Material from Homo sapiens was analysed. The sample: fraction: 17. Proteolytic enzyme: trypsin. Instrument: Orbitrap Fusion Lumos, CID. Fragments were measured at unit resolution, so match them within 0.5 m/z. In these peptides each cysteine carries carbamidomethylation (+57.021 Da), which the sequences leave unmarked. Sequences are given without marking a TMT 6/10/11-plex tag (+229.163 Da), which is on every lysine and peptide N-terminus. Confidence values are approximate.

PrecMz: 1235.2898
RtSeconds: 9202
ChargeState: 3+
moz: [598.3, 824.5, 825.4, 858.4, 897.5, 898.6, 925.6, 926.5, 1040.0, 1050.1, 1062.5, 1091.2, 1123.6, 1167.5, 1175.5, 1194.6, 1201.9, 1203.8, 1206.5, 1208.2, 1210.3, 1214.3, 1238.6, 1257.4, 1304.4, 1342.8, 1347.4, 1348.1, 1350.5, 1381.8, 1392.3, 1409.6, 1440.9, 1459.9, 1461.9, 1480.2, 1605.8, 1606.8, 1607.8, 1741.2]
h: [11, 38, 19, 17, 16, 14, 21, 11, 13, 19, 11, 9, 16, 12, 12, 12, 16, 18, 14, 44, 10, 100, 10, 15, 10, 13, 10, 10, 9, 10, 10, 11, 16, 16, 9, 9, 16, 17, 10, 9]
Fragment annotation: y_5 (598.3) | y_7 +PE (824.5) | y_8 +T (925.6) | y_9 +H (1062.5) | y_10 +I (1175.5) | y_18^2+ (1050.1) | y_23^2+ (1348.1) | y_25^2+ +DL (1461.9) | b_5 (897.5) | b_7 +LI (1123.6) | b_8 +D (1238.6) | b_11 +GYF (1605.8) | b_22^2+ (1440.9) | b_23-18^2+ (1480.2) | y_7 iso1 (825.4) | y_8 iso1 (926.5) | b_11 iso1 (1606.8)
Sequence: LYEFDLIDGYFPTVNYTTM(+15.99)IHTPENPVIR (90%)
Mods: oxidation on M19 | Share of listed intensity explained: 39% | Bonds covered: 11 of 28 | Protein match: Lanosterol 14-alpha demethylase (CYP51A1, Q16850) | Residues: 475-503 | Species: Homo sapiens | Neutral mass: 3702.848 Da